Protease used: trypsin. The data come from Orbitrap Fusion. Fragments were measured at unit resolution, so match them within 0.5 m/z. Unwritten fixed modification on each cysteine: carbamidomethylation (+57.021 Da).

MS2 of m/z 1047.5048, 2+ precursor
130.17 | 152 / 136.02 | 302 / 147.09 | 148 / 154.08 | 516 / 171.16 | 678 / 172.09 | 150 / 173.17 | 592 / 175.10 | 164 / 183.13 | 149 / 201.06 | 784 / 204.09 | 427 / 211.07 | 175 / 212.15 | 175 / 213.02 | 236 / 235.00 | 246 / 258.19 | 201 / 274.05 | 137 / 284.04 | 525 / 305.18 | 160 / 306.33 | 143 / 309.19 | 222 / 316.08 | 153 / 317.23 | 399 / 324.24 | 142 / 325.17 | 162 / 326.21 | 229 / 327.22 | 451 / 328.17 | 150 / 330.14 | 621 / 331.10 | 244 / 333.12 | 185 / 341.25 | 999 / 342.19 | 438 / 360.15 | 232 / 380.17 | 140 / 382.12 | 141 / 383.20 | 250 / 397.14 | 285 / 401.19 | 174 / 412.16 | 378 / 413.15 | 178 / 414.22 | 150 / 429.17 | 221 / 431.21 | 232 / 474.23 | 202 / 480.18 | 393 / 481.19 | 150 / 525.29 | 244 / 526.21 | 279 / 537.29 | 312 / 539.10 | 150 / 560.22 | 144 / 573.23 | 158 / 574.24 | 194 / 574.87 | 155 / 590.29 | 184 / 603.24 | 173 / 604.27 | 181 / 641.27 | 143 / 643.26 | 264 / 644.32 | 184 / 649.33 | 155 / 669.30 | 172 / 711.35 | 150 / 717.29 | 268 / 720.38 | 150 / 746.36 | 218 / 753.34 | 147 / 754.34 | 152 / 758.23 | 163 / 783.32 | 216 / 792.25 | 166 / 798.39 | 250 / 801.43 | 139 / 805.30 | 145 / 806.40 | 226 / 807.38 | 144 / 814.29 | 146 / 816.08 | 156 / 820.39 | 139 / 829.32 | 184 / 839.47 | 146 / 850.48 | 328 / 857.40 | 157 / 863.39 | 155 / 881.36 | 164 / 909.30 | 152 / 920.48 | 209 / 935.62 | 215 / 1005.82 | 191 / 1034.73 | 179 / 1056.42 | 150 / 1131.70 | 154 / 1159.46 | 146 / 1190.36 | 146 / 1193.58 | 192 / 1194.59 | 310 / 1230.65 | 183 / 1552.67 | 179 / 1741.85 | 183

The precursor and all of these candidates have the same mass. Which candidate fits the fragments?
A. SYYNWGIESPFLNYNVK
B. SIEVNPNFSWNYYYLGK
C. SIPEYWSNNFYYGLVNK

Option B. Compare the matched b and y ions: 3 for A, 12 for B and 6 for C.

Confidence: very high, 99%
What each peak is: 136.02 = imm(Y), 147.09 = y1, 173.17 = a2, 183.13 = b2-H2O, 201.06 = b2, 204.09 = y2, 317.23 = y3, 330.14 = b3, 401.19 = a4, 429.17 = b4, 480.18 = y4, 481.19 = y4+i, 525.29 = b5-H2O, 526.21 = b5-NH3, 643.26 = y5, 754.34 = b7, 806.40 = y6, 807.38 = y6+i, 920.48 = y7, 1193.58 = y9